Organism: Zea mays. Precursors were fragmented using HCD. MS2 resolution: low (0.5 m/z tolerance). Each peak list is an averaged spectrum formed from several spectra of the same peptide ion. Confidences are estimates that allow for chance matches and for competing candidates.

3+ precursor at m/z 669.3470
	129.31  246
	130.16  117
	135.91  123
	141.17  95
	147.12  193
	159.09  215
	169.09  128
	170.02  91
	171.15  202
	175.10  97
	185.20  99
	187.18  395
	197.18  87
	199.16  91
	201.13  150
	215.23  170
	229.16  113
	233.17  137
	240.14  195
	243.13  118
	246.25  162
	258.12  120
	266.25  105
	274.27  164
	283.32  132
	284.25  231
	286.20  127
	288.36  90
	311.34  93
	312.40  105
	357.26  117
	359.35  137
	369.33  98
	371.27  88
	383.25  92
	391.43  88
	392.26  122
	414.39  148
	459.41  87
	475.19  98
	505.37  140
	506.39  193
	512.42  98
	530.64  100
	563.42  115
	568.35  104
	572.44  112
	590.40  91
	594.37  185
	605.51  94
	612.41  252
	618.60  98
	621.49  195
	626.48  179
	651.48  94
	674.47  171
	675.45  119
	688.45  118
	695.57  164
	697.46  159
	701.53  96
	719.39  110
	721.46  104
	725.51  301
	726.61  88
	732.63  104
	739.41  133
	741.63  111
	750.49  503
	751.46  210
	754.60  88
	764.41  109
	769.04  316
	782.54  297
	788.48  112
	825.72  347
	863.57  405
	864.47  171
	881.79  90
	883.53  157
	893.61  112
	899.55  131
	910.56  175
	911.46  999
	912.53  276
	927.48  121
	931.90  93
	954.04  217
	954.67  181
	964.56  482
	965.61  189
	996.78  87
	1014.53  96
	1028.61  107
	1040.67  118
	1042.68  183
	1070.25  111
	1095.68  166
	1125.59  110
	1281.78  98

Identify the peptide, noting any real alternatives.
ERQPTLGEMTLEDFLVK
How sure: secure, 99%

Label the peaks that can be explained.
147.12: y1
246.25: y2
359.35: y3
506.39: y4
621.49: y5
750.49: y6
863.57: y7
964.56: y8
1095.68: y9
1281.78: y11
286.20: b2
414.39: b3
612.41: b5
725.51: b6
782.54: b7
911.46: b8
572.44: b10++
594.37: b5-H2O
1125.59: b10-H2O
726.61: b6 M+1
751.46: y6 M+1
864.47: y7 M+1
912.53: b8 M+1
965.61: y8 M+1

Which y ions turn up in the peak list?
y1, y2, y3, y4, y5, y6, y7, y8, y9 and y11.

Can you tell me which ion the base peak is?
The ion at m/z 911.46 is b8, corresponding to the first 8 residues (ERQPTLGE), charge 1+.